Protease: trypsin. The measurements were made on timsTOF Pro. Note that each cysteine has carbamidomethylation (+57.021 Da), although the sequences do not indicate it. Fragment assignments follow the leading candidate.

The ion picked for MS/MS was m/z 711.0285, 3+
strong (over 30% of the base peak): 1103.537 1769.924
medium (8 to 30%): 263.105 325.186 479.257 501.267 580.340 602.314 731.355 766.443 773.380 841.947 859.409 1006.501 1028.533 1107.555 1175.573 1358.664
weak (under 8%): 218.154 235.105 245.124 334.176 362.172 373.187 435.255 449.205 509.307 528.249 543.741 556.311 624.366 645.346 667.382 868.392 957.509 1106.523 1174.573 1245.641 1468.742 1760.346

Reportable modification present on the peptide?
No modification to report.

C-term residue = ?
Lysine [K].

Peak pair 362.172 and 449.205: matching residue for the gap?
Subtraction gives 87.033, which matches the residue mass of serine (S) (87.032).

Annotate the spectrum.
y2 at 218.154, a2 at 235.105, b2 at 263.105, PVQ internal at 325.186, a3 at 334.176, b3 at 362.172, PFQ internal at 373.187, b4 at 449.205, y5 at 501.267, PVQIA internal at 509.307, b5-H2O at 528.249, y6 at 602.314, y7 at 731.355, b7 at 773.380, y16(2+) at 841.947, y8 at 859.409, b9 at 957.509, y9 at 1006.501, b10 at 1028.533, y10 at 1103.537, y11 at 1174.573, y14-H2O at 1468.742, y17 at 1769.924

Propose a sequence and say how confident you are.
#1 DFVSPVQIAAPFQETPADAK (99%)

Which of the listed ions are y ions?
y2, y5, y6, y7, y8, y9, y10, y11, y16 and y17.

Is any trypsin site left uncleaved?
No, none.

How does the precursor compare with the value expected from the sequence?
Theory gives m/z 711.0284; the error is then +0.2 ppm.

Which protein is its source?
Membrane protein YfhO (SAMN05444388_105170, A0A1M5NYH9), residues 548 to 567.